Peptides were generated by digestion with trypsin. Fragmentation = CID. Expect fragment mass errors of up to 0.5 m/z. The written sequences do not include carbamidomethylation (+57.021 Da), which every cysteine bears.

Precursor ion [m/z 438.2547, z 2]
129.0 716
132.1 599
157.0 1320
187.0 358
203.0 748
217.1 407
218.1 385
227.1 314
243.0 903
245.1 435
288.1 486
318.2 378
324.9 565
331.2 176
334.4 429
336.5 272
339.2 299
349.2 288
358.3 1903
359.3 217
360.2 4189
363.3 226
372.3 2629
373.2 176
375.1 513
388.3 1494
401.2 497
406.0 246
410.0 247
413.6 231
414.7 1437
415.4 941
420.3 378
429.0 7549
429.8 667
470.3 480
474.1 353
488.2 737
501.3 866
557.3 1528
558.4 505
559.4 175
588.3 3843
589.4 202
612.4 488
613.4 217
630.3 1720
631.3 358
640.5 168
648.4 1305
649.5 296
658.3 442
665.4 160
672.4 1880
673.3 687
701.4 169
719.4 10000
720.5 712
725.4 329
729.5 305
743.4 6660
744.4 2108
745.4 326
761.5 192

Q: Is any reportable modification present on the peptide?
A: No reportable modification.

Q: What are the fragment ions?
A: b2+ at 157.0 | y2+ at 218.1 | b3+ at 288.1 | y3+ at 331.2 | y7++ at 360.2 | b4+ at 375.1 | y4+ at 388.3 | precursor-H2O++ at 429.0 | b5-H2O+ at 470.3 | b5+ at 488.2 | y5+ at 501.3 | y6+ at 588.3 | y6+ isotope at 589.4 | a7+ at 630.3 | b7+ at 658.3 | y7+ at 719.4 | y7+ isotope at 720.5 | b8+ at 729.5

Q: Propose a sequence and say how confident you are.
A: GVMSLGIAK
Match confidence: near certain, 99%